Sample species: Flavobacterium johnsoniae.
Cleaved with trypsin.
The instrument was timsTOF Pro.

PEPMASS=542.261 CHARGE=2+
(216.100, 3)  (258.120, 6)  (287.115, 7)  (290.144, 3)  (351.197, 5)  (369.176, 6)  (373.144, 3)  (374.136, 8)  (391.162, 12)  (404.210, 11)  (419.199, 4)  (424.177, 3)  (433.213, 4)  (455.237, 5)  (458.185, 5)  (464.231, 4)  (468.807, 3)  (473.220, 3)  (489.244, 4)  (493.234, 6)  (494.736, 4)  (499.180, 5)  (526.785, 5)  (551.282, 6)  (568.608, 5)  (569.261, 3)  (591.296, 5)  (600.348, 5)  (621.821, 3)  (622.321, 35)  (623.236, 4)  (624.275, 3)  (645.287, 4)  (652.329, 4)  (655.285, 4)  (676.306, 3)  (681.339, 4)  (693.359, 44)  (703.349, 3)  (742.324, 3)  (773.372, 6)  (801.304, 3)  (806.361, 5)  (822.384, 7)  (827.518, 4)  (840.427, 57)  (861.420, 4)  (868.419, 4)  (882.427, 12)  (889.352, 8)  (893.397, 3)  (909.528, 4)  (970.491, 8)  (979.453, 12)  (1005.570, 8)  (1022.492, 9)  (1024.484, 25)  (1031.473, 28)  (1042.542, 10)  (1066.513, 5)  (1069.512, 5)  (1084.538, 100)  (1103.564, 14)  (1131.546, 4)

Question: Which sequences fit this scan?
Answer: NEFAAFQEK, confident

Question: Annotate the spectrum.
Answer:
216.10 a2
374.14 b3-NH3
391.16 b3
551.28 y4
622.32 y5
693.36 y6
840.43 y7